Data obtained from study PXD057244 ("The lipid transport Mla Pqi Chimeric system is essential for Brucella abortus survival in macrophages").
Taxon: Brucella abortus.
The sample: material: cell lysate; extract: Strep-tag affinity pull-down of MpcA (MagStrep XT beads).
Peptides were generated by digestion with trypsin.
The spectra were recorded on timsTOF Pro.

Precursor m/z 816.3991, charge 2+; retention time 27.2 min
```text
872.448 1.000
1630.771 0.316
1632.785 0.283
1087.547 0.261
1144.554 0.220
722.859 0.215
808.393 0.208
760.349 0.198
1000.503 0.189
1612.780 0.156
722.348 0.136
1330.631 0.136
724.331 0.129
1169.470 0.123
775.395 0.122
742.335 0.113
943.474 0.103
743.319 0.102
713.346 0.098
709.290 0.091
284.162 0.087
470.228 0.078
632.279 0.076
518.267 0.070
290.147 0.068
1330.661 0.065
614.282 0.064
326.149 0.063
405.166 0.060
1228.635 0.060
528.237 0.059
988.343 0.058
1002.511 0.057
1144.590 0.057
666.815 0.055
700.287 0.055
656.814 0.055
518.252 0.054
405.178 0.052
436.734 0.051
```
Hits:
* STLGEGSGAPGTVLDDR, 99%
PTMs: none
Mass error: +2.3 ppm
Share of listed intensity explained: 58%
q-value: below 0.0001
From protein: Methionyl-tRNA formyltransferase (fmt, Q576T0)
Position in protein: 252-268
Organism: Brucella abortus
Precursor neutral mass: 1630.784 Da
Stretches of unproven order: S1-T2, G4-E5, G11-V13, D16-R17
Marked peaks: 284.162 (b3-H2O), 290.147 (y2), 405.178 (y3), 436.734 (y8^2), 470.228 (b5-H2O), 518.252 (y4), 614.282 (b7-H2O), 632.279 (b7), 656.814 (y14-H2O^2), 713.346 (y15-H2O^2), 722.348 (y15^2), 742.335 (b9-H2O), 760.349 (b9), 775.395 (y7), 872.448 (y8), 943.474 (y9), 1000.503 (y10), 1087.547 (y11), 1144.554 (y12), 1330.631 (y14)